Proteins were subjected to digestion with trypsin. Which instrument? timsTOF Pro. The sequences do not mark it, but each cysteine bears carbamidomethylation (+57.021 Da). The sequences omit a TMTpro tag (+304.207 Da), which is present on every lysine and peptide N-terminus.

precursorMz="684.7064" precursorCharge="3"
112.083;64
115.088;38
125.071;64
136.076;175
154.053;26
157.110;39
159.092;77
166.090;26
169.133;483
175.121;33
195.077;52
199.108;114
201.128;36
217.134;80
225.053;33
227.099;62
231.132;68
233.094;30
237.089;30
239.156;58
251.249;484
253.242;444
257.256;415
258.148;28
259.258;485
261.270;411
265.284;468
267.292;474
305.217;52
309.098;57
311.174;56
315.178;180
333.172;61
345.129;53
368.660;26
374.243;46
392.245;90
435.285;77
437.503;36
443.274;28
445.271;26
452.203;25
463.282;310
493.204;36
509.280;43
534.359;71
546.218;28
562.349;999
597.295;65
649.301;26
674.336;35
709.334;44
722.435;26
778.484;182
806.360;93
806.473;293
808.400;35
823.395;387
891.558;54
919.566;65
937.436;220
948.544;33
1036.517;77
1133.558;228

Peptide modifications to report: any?
None to report.

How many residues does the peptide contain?
Number of residues: 16.

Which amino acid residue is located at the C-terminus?
Arginine (R)

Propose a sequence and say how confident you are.
SAVPFLPVNPEYSATR
Confidence in the match: 99%

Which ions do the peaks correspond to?
136.076 -> imm(Y), 157.110 -> y1-H2O, 175.121 -> y1, 305.217 -> intact tag, 311.174 -> int. PVN, 392.245 -> b1, 435.285 -> a2, 445.271 -> b2-H2O, 463.282 -> b2, 534.359 -> a3, 562.349 -> b3, 597.295 -> y5, 806.360 -> y7-NH3, 806.473 -> b5, 823.395 -> y7, 891.558 -> a6, 919.566 -> b6, 937.436 -> y8, 1036.517 -> y9, 1133.558 -> y10

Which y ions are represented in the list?
y1, y5, y7, y8, y9 and y10.